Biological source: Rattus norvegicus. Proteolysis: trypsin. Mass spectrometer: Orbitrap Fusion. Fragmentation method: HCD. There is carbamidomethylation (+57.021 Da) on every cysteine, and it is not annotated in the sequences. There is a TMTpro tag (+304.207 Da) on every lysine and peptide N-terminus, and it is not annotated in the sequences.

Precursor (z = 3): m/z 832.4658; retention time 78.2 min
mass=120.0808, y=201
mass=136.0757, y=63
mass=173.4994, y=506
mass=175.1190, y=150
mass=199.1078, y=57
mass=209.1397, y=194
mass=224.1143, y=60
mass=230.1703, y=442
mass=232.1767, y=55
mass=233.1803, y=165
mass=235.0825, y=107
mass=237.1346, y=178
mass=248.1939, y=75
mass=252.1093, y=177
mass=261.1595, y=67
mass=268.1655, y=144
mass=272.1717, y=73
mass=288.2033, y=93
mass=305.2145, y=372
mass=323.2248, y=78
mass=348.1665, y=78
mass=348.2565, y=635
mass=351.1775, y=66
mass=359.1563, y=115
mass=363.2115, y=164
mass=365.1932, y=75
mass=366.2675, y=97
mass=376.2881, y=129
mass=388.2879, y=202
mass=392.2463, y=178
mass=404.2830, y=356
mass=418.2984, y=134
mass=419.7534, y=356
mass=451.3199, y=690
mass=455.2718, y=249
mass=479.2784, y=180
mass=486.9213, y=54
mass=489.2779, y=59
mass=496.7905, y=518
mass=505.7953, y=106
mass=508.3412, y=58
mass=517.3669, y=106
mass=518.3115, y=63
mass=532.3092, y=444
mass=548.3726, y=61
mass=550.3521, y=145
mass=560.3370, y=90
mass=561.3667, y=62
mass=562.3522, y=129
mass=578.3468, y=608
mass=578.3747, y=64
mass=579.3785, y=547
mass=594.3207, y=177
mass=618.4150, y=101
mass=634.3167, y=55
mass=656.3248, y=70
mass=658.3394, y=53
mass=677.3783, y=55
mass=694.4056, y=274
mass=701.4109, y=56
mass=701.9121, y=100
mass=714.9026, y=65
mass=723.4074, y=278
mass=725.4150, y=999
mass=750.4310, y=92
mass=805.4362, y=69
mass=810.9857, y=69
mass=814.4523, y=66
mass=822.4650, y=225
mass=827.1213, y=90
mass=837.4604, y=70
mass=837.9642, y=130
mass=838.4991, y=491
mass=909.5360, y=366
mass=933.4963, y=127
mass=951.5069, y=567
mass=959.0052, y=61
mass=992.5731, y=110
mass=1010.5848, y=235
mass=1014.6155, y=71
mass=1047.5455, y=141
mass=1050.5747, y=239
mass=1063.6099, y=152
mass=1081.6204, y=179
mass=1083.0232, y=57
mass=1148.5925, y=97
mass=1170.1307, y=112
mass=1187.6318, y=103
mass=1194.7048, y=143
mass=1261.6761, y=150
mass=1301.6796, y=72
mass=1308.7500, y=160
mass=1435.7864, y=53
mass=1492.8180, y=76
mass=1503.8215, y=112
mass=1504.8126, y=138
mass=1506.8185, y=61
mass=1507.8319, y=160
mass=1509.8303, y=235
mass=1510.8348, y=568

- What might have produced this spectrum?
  {"SSVFLATALNHVEQDQK": 0.99}

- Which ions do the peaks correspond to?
  451.3199 -> y1 +K, 579.3785 -> y2 +Q, 694.4056 -> y3 +D, 822.4650 -> y4 +Q, 951.5069 -> y5 +E, 1050.5747 -> y6 +V, 1187.6318 -> y7 +H, 594.3207 -> y7++, 1301.6796 -> y8 +N, 392.2463 -> b1 +S, 479.2784 -> b2 +S, 578.3468 -> b3 +V, 725.4150 -> b4 +F, 838.4991 -> b5 +L, 909.5360 -> b6 +A, 1010.5848 -> b7 +T, 1081.6204 -> b8 +A, 1194.7048 -> b9 +L, 1308.7500 -> b10 +N, 723.4074 -> b11++ +H, 837.4604 -> b13++ +VE, 959.0052 -> b15++ +QD, 561.3667 -> y2-H2O, 562.3522 -> y2-NH3, 677.3783 -> y3-NH3, 805.4362 -> y4-NH3, 933.4963 -> y5-H2O, 560.3370 -> b3-H2O, 992.5731 -> b7-H2O, 1063.6099 -> b8-H2O, 550.3521 -> a3, 209.1397 -> internal HV-CO, 224.1143 -> internal NH-CO, 237.1346 -> internal HV, 252.1093 -> internal NH, 261.1595 -> internal FL, 351.1775 -> internal NHV, 365.1932 -> internal LNH, 120.0808 -> Imm-F, 305.2145 -> cleaved tag, 837.9642 -> b13++ isotope